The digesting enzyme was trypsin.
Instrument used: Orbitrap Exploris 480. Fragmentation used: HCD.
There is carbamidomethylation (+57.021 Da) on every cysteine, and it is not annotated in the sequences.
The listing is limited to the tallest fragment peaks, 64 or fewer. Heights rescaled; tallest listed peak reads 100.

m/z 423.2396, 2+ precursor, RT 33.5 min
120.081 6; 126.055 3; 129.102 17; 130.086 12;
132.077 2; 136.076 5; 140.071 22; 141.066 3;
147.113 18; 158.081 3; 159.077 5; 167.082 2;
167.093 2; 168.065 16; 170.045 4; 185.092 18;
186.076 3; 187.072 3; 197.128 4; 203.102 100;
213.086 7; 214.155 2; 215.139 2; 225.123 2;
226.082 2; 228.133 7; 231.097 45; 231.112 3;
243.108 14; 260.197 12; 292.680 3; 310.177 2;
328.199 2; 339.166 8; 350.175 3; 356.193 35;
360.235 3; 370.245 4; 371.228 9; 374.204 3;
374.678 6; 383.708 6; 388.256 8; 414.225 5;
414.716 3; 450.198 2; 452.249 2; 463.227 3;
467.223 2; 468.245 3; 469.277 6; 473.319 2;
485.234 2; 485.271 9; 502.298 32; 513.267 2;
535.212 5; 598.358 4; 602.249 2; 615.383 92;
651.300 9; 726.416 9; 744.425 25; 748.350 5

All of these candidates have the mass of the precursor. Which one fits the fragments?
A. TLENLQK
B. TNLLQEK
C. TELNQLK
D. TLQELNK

TELNQLK (C).

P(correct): 99%
Annotation: y1-H2O = 129.102 | y1-NH3 = 130.086 | y1 = 147.113 | a2 = 203.102 | b2-H2O = 213.086 | int. LN = 228.133 | b2 = 231.097 | int. NQ = 243.108 | y2 = 260.197 | int. LNQ = 356.193 | y3-H2O = 370.245 | y3-NH3 = 371.228 | y3 = 388.256 | int. LNQL = 469.277 | int. ELNQ = 485.234 | y4-NH3 = 485.271 | y4 = 502.298 | y5-NH3 = 598.358 | y5 = 615.383 | y6-H2O = 726.416 | y6 = 744.425